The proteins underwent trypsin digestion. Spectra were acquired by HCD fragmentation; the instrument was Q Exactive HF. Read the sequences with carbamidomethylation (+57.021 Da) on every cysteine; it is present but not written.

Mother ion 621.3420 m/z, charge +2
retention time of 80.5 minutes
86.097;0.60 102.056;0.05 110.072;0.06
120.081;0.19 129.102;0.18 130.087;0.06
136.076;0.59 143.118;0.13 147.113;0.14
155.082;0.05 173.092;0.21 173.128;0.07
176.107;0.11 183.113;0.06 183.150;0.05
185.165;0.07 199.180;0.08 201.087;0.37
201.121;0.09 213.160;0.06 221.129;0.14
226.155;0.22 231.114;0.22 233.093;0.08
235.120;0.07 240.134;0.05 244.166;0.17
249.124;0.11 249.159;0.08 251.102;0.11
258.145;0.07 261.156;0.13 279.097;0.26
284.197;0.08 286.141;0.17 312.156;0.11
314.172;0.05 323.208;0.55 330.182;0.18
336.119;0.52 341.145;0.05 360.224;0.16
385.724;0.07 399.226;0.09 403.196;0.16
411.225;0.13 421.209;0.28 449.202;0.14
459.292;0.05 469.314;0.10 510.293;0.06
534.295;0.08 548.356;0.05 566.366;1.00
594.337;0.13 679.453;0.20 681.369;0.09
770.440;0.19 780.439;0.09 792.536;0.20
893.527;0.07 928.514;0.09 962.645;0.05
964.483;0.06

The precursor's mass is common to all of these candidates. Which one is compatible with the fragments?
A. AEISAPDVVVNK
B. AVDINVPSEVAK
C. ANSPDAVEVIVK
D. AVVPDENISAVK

A
Counting the matched b and y ions gives 9 for A, 3 for B, 1 for C and 1 for D.

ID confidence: firm
Peak annotations:
* 86.097 = L/I immonium
* 102.056 = E immonium
* 129.102 = y1-H2O
* 130.087 = y1-NH3
* 147.113 = y1
* 173.092 = a2
* 201.087 = b2
* 261.156 = y2
* 312.156 = int. PDV
* 314.172 = b3
* 360.224 = y3
* 385.724 = y7^2
* 411.225 = int. PDVV
* 459.292 = y4
* 510.293 = int. PDVVV
* 770.440 = y7
* 928.514 = y9
Probably co-isolated: YDGIILPPKPK [z=2] - y2 244.166, b2 279.097, b3 336.119, b4 449.202, y4 469.314, y5 566.366, y6 679.453, y7 792.536, y9 962.645